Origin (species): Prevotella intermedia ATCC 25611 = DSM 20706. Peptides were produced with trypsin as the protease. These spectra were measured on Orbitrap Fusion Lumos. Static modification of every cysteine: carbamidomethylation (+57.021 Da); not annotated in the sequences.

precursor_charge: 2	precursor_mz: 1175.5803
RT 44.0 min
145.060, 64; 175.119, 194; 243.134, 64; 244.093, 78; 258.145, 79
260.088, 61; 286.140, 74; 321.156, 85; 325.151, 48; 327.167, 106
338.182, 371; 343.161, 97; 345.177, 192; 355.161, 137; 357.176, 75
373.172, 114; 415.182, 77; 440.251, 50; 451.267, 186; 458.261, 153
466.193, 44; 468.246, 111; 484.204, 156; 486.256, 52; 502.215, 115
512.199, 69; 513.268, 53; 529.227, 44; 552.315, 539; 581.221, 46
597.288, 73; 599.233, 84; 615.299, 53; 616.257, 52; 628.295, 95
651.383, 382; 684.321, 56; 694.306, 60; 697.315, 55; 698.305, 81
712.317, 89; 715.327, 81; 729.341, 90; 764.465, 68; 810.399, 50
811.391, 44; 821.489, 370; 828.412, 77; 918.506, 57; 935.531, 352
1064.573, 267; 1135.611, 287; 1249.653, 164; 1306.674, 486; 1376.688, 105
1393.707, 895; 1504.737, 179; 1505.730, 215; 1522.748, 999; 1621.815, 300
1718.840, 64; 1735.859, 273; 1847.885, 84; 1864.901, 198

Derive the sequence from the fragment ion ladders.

A neutral mass of 2349.146 Da follows from the precursor at m/z 1175.5803 with charge 2+.

From the C-terminus, the y series, with water plus one proton (19.018) as its origin:
y1 175.119: +156.101 = R
y2 338.182: +163.063 = Y
y3 451.267: +113.085 = L/I
y4 552.315: +101.048 = T
y5 651.383: +99.068 = V
y6 764.465: +113.082 = L/I
y7 821.489: +57.024 = G
y8 935.531: +114.042 = N
y9 1064.573: +129.042 = E
y10 1135.611: +71.038 = A
y11 1249.653: +114.042 = N
y12 1306.674: +57.021 = G
y13 1393.707: +87.033 = S
y14 1522.748: +129.041 = E
y15 1621.815: +99.067 = V
y16 1735.859: +114.044 = N
y17 1864.901: +129.042 = E
Step from the final y ion to the whole peptide (MH+): 485.25 = an unresolved gap

b series | from N-terminus | start H+ (1.007):
b? 373.172: +372.165 = tentatively W + W
b? 486.256: +113.084 = L/I
b? 615.299: +129.043 = E
b? 729.341: +114.042 = N
b? 828.412: +99.071 = V

Result: <gap 372.165>LENVESGNAENGLVTLYR, incomplete where a mass is shown. Read L as L or I.

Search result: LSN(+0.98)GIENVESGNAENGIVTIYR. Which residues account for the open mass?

The gap of 372.165 is LSN(+0.98)G, calculated 372.164.
The whole peptide comes to 2349.145 Da, against 2349.146 measured.

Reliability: fairly high, 95%
Peaks accounted for: {"y1": 175.12, "y2": 338.18, "y3": 451.27, "y4": 552.32, "y5": 651.38, "y6": 764.47, "y7": 821.49, "y8": 935.53, "y9": 1064.57, "y10": 1135.61, "y11": 1249.65, "y12": 1306.67, "y13": 1393.71, "y14": 1522.75, "y15": 1621.82, "y16": 1735.86, "y17": 1864.90, "b4": 373.17, "b5": 486.26, "b6": 615.30, "b7": 729.34, "b8": 828.41, "y2-NH3": 321.16, "y8-NH3": 918.51, "y13-NH3": 1376.69, "y14-H2O": 1504.74, "y14-NH3": 1505.73, "y16-NH3": 1718.84, "y17-NH3": 1847.89, "b4-H2O": 355.16, "b5-H2O": 468.25, "b6-H2O": 597.29, "b7-NH3": 712.32, "b8-H2O": 810.40, "b8-NH3": 811.39, "a4": 345.18, "a5": 458.26, "int(SG)": 145.06, "int(IE)": 243.13, "int(EN)": 244.09, "int(SN(+0.98)G)": 260.09, "int(N(+0.98)GI)": 286.14, "int(ENV-H2O)": 325.15, "int(ENV)": 343.16, "int(IEN)": 357.18, "int(N(+0.98)GIE)": 415.18}